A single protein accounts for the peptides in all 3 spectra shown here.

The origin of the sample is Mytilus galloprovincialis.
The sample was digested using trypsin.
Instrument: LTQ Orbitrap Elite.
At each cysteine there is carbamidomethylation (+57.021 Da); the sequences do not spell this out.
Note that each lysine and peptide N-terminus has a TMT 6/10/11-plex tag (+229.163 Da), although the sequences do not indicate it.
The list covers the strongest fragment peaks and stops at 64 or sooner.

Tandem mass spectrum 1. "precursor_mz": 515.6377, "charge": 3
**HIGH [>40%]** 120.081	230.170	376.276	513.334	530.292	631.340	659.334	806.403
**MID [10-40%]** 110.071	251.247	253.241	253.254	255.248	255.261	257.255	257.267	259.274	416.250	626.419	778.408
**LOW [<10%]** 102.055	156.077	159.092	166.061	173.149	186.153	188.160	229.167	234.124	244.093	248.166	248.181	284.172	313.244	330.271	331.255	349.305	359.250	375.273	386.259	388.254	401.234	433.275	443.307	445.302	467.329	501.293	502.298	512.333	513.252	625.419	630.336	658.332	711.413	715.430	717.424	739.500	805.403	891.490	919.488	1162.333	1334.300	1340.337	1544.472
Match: WNEFILHK (prob. 99%)
Peak annotations: 659.334 (b3) | 513.334 (y2) | 376.276 (y1) | 120.081 (imm. F) | 530.292 (b2) | 806.403 (b4) | 230.170 (tag ion) | 631.340 (a3) | 110.071 (imm. H) | 778.408 (a4) | 626.419 (y3) | 416.250 (b1) | 919.488 (b5) | 102.055 (imm. E) | 502.298 (a2) | 388.254 (a1) | 891.490 (a5) | 739.500 (y4) | 244.093 (internal-NE) | 159.092 (imm. W) | 359.250 (y1-NH3)

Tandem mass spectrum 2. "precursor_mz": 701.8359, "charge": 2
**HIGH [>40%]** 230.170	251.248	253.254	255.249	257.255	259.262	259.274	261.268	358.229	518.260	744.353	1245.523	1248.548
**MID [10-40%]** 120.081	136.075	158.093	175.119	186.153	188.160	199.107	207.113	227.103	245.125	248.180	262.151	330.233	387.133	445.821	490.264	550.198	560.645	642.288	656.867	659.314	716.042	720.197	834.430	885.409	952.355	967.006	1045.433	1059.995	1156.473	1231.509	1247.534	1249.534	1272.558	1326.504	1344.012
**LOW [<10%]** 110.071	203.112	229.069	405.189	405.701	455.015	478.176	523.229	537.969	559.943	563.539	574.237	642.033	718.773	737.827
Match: QCPEYSFSR (prob. 99%)
Peak annotations: 230.170 (tag ion) | 744.353 (b4) | 518.260 (b2) | 358.229 (b1) | 120.081 (imm. F) | 330.233 (a1) | 175.119 (y1) | 490.264 (a2) | 387.133 (internal-CPE) | 136.075 (imm. Y) | 659.314 (y5) | 245.125 (y2-NH3) | 1045.433 (y8) | 158.093 (y1-NH3) | 262.151 (y2) | 885.409 (y7) | 550.198 (internal-CPEY) | 642.288 (y5-NH3) | 523.229 (y8²⁺)

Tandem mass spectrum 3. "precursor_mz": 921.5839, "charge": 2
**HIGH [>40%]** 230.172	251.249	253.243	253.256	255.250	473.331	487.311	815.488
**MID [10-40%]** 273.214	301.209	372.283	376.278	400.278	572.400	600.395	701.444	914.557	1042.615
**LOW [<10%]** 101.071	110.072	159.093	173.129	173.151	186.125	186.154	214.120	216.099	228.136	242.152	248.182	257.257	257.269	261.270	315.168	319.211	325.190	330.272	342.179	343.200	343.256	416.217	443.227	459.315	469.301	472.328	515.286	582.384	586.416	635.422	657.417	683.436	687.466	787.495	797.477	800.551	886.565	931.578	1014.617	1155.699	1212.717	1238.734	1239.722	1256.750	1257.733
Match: AVSITNVQITIPK (prob. 99%)
Peak annotations: 473.331 (y2) | 230.172 (tag ion) | 815.488 (b6) | 487.311 (b3) | 301.209 (b1) | 701.444 (b5) | 600.395 (b4) | 400.278 (b2) | 914.557 (b7) | 1042.615 (b8) | 273.214 (a1) | 376.278 (y1) | 572.400 (a4) | 372.283 (a2) | 683.436 (b5-H2O) | 1155.699 (b9) | 216.099 (internal-TN) | 586.416 (y3) | 797.477 (b6-H2O) | 787.495 (a6) | 469.301 (b3-H2O) | 687.466 (y4) | 459.315 (a3) | 886.565 (a7) | 325.190 (internal-QIT-H2O) | 582.384 (b4-H2O) | 228.136 (internal-VQ) | 1014.617 (a8) | 1256.750 (b10) | 315.168 (internal-TNV) | 800.551 (y5) | 1238.734 (b10-H2O) | 242.152 (internal-QI) | 101.071 (imm. Q) | 343.200 (internal-QIT) | 342.179 (internal-NVQ) | 1239.722 (b10-NH3) | 443.227 (internal-TNVQ) | 214.120 (internal-NV) | 416.217 (internal-SITN) | 186.125 (internal-NV-CO)

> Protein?
Uncharacterized protein (MGAL_10B058600, A0A8B6F3H4).